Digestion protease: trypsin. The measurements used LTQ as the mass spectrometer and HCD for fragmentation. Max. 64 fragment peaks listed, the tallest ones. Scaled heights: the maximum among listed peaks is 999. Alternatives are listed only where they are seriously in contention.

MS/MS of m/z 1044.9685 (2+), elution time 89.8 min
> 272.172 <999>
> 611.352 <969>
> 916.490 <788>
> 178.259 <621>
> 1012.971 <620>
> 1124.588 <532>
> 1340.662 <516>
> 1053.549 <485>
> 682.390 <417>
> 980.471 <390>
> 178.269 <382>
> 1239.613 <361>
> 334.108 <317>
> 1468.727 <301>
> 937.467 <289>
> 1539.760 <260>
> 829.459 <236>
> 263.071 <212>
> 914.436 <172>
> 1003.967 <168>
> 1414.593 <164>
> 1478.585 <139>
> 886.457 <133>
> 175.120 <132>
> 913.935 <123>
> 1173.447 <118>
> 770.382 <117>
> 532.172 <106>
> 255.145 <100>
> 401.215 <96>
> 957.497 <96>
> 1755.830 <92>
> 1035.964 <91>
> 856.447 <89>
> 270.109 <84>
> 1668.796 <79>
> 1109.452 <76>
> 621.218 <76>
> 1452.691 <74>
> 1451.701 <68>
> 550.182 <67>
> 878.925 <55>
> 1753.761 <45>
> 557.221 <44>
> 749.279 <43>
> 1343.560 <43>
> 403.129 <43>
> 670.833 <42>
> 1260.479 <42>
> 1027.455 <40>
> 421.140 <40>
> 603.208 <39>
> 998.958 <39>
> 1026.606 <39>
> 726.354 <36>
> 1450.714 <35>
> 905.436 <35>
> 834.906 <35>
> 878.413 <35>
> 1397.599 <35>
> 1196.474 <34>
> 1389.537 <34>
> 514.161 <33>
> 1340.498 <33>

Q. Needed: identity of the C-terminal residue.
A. Arginine, written R.

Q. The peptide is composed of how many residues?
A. Residue count: 19.

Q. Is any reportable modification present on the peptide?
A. Yes, it has oxidation on M1.

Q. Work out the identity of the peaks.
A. 175.120 y1 | 255.145 y2-NH3 | 263.071 b2 | 270.109 b3-CH4SO | 272.172 y2 | 334.108 b3 | 401.215 y3 | 403.129 b4-H2O | 421.140 b4 | 532.172 b5-H2O | 550.182 b5 | 557.221 b6-CH4SO | 603.208 b6-H2O | 611.352 y5 | 621.218 b6 | 670.833 y12++ | 682.390 y6 | 726.354 y13-NH3++ | 749.279 b7 | 770.382 y14++ | 829.459 y7 | 834.906 y15++ | 878.413 y16++ | 913.935 y17++ | 914.436 y17++ isotope | 916.490 y8 | 1012.971 precursor-CH4SO++ | 1035.964 precursor-H2O++ | 1053.549 y9 | 1109.452 b11-CH4SO | 1124.588 y10 | 1173.447 b11 | 1239.613 y11 | 1260.479 b12 | 1340.662 y12 | 1343.560 b13-CH4SO | 1389.537 b13-H2O | 1414.593 b14-CH4SO | 1450.714 y13-H2O | 1451.701 y13-NH3 | 1468.727 y13 | 1478.585 b14 | 1539.760 y14 | 1668.796 y15 | 1753.761 b17-CH4SO | 1755.830 y16

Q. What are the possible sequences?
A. M[+15.9949]DASEAQTDAHSFAPLEPR, 99%

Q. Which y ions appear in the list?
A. y1, y2, y3, y5, y6, y7, y8, y9, y10, y11, y12, y13, y14, y15, y16 and y17.